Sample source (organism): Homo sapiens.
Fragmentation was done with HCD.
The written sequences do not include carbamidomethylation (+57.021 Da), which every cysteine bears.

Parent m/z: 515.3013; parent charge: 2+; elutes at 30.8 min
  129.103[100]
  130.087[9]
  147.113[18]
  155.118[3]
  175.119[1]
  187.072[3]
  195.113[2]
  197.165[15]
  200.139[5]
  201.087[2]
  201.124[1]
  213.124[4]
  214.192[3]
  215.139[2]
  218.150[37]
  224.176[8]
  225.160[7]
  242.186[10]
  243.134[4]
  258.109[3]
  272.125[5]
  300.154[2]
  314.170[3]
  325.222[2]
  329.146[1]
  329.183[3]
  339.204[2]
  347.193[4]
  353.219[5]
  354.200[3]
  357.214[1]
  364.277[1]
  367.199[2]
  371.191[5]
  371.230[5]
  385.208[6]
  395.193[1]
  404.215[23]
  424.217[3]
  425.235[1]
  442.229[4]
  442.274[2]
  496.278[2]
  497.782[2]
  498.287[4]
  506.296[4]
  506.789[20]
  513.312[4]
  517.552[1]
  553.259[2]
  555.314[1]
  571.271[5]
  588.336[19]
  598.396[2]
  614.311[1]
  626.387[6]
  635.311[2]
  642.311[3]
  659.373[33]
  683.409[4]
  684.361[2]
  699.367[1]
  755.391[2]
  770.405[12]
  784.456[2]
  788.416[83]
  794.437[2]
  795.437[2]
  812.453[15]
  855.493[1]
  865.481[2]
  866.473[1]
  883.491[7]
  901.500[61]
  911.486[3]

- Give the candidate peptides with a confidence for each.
  * KLEAALGEAK (prob. 99%)

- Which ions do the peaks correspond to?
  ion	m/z
y1	147.11
y2	218.15
y3	347.19
y4	404.22
y6	588.34
y7	659.37
y8	788.42
y9	901.50
b2	242.19
b3	371.23
b6	626.39
b7	683.41
b8	812.45
b9	883.49
y1-H2O	129.10
y1-NH3	130.09
y2-H2O	200.14
y2-NH3	201.12
y3-H2O	329.18
y8-H2O	770.41
b2-H2O	224.18
b2-NH3	225.16
b3-H2O	353.22
b3-NH3	354.20
b5-NH3	496.28
b8-H2O	794.44
b9-H2O	865.48
a2	214.19
a6	598.40
a8	784.46
a9	855.49
precursor-H2O²⁺	506.30
precursor-NH3²⁺	506.79
internal GE	187.07
internal EA	201.09
internal LE-CO	215.14
internal LE	243.13
internal GEA	258.11
internal EAA	272.13
internal LGE	300.15
internal LEA	314.17
internal ALGE	371.19
internal LEAA	385.21

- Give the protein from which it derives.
  Prelamin-A/C (LMNA, P02545), residues 171 to 180.

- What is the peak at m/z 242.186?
  The ion observed at m/z 242.186 is b2. It represents the first 2 residues (KL), charge 1+.

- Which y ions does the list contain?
  y1, y2, y3, y4, y6, y7, y8 and y9.

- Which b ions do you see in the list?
  b2, b3, b6, b7, b8 and b9.